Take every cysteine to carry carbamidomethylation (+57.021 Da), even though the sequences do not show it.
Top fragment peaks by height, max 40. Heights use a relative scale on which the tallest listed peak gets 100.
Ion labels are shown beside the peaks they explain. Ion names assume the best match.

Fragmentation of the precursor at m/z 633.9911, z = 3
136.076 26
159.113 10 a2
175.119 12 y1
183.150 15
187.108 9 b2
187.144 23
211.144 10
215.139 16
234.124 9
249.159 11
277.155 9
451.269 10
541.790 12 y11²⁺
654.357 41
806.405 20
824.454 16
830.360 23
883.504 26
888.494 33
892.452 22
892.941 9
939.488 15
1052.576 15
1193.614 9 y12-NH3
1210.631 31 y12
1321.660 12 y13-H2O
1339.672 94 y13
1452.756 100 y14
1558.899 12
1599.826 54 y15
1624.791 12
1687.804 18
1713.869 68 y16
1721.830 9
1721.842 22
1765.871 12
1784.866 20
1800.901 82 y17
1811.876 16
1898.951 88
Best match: VSNFLEQAAEGLVD[-18.0106]GGRR
Reliability: very low
Observed mass: 1898.951 Da

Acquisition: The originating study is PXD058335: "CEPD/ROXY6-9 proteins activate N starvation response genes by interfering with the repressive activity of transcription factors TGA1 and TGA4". Sample source (organism): Arabidopsis thaliana. The peptides result from digestion with trypsin. Instrument of acquisition: Q Exactive HF. Fragment m/z values are singly charged equivalents where a charge could be assigned, and as recorded otherwise.